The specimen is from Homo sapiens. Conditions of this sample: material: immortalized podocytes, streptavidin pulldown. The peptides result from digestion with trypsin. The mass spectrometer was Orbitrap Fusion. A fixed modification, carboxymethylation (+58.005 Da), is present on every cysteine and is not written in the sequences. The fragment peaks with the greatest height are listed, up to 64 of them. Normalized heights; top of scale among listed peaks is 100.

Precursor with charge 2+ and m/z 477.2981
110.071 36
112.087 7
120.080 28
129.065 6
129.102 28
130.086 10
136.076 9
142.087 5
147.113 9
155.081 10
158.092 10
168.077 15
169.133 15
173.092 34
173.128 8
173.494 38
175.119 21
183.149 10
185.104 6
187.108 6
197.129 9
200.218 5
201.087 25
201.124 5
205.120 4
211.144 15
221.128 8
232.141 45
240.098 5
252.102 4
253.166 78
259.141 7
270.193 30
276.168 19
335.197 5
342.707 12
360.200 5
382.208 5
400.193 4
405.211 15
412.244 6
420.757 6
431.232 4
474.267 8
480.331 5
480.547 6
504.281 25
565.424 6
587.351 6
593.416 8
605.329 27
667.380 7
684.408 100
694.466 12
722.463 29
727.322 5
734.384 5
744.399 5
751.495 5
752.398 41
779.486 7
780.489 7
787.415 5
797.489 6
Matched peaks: 112.087 imm(R-NH3), 158.092 y1-NH3, 175.119 y1, 232.141 y2, 253.166 b2-NH3, 270.193 b2, 342.707 y6²⁺, 412.244 y7-NH3²⁺, 420.757 y7²⁺, 474.267 y4, 480.331 b4, 565.424 a5, 587.351 y5, 593.416 b5, 667.380 y6-NH3, 684.408 y6, 694.466 a6, 722.463 b6, 779.486 b7
Leading candidate: IRPLLEGR
Confidence in the match: almost certain
Modifications: none; Formula: C42H76N14O11; Error: -0.2 ppm; Intensity explained: 42%; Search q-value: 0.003; Protein: ATP-dependent RNA helicase DDX18 (DDX18, Q9NVP1); Observed mass: 952.582 Da